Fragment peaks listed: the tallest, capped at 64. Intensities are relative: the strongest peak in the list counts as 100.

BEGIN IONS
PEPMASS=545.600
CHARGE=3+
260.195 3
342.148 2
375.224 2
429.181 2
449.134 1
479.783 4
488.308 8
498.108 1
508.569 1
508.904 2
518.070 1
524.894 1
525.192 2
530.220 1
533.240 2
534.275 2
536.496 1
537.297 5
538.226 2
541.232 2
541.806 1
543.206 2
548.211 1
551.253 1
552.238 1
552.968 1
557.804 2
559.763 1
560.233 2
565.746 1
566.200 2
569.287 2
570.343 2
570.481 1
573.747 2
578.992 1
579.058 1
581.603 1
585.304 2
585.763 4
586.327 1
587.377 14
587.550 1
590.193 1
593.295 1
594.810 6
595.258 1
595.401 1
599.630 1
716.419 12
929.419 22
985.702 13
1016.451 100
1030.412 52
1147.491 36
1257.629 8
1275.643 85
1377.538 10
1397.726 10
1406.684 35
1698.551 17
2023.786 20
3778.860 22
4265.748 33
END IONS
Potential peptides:
1) EVMSDDNKEVLDIK	fairly high
Modified residues: none
Chemical formula: C68H115N17O27S
Intensity explained: 47%
Backbone bonds with an ion: 10 of 13
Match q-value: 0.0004
Neutral mass: 1633.778 Da
Order not shown by the fragments: E1-V2, N7-K8, I13-K14
Fragment ions: 260.195: y2, 342.148: b3-H2O, 375.224: y3, 429.181: b4-H2O, 449.134: internal MSDD, 479.783: y8++, 488.308: y4, 537.297: y9++, 587.377: y5, 594.810: y10++, 716.419: y6, 1030.412: b9-H2O, 1147.491: b10, 1257.629: y11-H2O, 1275.643: y11, 1406.684: y12

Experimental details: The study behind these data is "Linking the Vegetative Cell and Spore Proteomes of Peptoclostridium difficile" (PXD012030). Sample from Clostridioides difficile 630. Sample details: strain: 630; method: 15N metabolic labelling; ZIC-HILIC fractionation; nanoLC FT-ICR MS/MS. The enzyme used for digestion was trypsin.